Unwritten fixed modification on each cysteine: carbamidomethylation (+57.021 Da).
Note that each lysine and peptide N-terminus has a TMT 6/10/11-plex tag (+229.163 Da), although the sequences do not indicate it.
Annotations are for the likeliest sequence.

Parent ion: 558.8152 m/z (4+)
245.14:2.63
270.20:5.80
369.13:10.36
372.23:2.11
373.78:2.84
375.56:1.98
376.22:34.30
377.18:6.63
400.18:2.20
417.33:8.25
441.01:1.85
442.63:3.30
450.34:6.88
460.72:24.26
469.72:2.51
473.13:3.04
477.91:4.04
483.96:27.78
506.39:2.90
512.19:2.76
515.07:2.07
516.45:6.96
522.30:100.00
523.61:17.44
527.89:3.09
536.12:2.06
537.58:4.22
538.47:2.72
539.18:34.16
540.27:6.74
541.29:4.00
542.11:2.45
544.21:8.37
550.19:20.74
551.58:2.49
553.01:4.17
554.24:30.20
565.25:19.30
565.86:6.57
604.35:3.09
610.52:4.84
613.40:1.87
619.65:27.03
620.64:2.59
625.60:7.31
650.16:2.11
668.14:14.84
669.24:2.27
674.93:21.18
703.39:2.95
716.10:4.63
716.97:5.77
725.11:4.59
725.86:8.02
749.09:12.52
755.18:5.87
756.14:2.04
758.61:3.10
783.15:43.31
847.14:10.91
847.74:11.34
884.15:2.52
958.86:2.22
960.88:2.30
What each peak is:
376.22  y(1)
539.18  y(2)
668.14  y(3)
783.15  y(4)
884.15  y(5)
473.13  b(2)
512.19  b(7)^2
417.33  b(9)^3
674.93  b(10)^2
725.86  b(11)^2
483.96  b(11)^3
522.30  b(12)^3
847.74  b(13)^2
565.25  b(13)^3
619.65  b(14)^3
650.16  y(3)-18
554.24  precursor-18^4
377.18  y(1) M+1
540.27  y(2) M+1
669.24  y(3) M+1
Likeliest peptide: RSPSRPLPEVTDEYK
Conf.: confident
Next best: nothing close
PTMs: only the fixed ones | Calculated monoisotopic mass: 2231.2316 Da | Cleavages seen: 8 of 14 | Protein: Lupus La protein homolog (Ssb, P32067) | Residues: 91-105 | Organism: Mus musculus

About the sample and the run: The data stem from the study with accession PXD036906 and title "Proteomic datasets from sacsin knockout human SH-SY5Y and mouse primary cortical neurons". The sample originates from Mus musculus. The peptides result from digestion with trypsin. Fragmentation = CID. Expect fragment mass errors of up to 0.5 m/z.